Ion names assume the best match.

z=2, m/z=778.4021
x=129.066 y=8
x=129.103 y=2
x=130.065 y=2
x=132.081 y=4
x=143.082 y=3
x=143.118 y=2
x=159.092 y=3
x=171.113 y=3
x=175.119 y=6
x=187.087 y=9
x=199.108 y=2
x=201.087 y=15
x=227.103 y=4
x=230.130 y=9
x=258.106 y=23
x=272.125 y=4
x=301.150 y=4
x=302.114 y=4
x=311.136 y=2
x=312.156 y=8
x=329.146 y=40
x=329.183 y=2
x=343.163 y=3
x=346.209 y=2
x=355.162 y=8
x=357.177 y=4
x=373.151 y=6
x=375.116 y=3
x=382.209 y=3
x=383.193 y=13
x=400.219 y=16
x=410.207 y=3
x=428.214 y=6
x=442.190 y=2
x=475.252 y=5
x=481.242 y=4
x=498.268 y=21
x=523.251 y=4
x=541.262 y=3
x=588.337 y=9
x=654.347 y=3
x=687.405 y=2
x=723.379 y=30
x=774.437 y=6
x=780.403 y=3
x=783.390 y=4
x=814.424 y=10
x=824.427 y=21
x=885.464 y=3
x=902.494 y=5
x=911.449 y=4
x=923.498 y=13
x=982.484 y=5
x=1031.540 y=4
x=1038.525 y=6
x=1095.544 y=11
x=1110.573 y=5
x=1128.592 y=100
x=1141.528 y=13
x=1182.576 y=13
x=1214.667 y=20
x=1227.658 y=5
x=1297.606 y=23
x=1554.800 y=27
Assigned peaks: 129.066 = b2; 129.103 = y1-H2O; 258.106 = b3; 301.150 = a4; 311.136 = b4-H2O; 329.146 = b4; 329.183 = y3-NH3; 346.209 = y3; 355.162 = int. PEQ; 357.177 = int. GEAV; 400.219 = a5; 410.207 = b5-H2O; 428.214 = b5; 475.252 = y4; 541.262 = int. PEQSV; 588.337 = y5; 654.347 = int. PEQSVL; 687.405 = y6; 774.437 = y7; 885.464 = y8-NH3; 902.494 = y8; 1031.540 = y9; 1110.573 = y10-H2O; 1128.592 = y10; 1227.658 = y11
Potential peptides: {"AGEAVPEQSVLEQAK": "near certain, 99%"}
Modifications: none | Formula: C66H110N18O25 | Monoisotopic mass: 1554.7890 Da | Precursor error: +0.4 ppm | Explained intensity: 44% | Source protein: Anti-sigma factor RsrA (rsrA, A0ABY3Z3U6) | Position in protein: 84-98 | Residues whose order the peaks leave open: A1-G2, Q13-K15

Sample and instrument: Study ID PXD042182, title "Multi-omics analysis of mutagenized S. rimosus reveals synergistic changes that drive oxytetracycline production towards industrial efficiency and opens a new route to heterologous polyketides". In terms of species, the sample is from Streptomyces rimosus subsp. rimosus. Sample details: material: cells. Proteolytic enzyme: trypsin. Spectrometer: Q Exactive HF. Note that fragments of known charge are reported as if singly charged.